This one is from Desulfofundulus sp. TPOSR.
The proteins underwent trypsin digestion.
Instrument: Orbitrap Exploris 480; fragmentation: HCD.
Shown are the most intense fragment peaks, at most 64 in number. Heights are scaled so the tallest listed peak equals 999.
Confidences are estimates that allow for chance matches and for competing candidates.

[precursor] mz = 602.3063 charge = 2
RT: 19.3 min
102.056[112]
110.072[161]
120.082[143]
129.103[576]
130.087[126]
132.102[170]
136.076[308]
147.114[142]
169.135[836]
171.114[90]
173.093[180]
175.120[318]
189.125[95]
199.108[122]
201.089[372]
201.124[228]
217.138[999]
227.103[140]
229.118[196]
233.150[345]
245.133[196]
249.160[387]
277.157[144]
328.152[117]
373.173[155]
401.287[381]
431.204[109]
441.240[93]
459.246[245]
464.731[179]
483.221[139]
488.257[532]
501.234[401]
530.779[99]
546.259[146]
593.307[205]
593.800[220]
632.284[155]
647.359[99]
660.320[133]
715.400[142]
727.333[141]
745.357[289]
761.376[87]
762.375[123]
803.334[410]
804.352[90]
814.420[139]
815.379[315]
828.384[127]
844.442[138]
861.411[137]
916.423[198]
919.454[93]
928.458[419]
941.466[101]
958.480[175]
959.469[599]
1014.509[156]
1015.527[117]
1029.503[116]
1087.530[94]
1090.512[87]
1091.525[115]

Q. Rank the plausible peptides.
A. LMDEKQPETL, probability 0.99

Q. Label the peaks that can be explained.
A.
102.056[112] immonium E
110.072[161] ?
120.082[143] ?
129.103[576] ?
130.087[126] ?
132.102[170] y1
136.076[308] ?
147.114[142] ?
169.135[836] ?
171.114[90] ?
173.093[180] ?
175.120[318] ?
189.125[95] ?
199.108[122] ?
201.089[372] ?
201.124[228] ?
217.138[999] a2
227.103[140] ?
229.118[196] ?
233.150[345] y2
245.133[196] b2
249.160[387] ?
277.157[144] ?
328.152[117] int. PET
373.173[155] int. DEK
401.287[381] ?
431.204[109] ?
441.240[93] y4-H2O
459.246[245] y4
464.731[179] ?
483.221[139] ?
488.257[532] ?
501.234[401] int. DEKQ
530.779[99] ?
546.259[146] ?
593.307[205] ?
593.800[220] ?
632.284[155] ?
647.359[99] ?
660.320[133] ?
715.400[142] y6
727.333[141] ?
745.357[289] b6
761.376[87] ?
762.375[123] ?
803.334[410] ?
804.352[90] ?
814.420[139] ?
815.379[315] ?
828.384[127] ?
844.442[138] y7
861.411[137] ?
916.423[198] ?
919.454[93] ?
928.458[419] ?
941.466[101] y8-H2O
958.480[175] ?
959.469[599] y8
1014.509[156] ?
1015.527[117] ?
1029.503[116] ?
1087.530[94] ?
1090.512[87] y9
1091.525[115] ?

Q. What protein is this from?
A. Putative GTP cyclohydrolase 1 type 2, NIF3 family (SAMN02745219_01371, A0A1M6F5F7, Desulfofundulus thermosubterraneus), residues 186 to 195.

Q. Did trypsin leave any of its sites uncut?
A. 1, after K5.

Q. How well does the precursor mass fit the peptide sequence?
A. Calculation gives m/z 602.2999, hence an error of +10.6 ppm.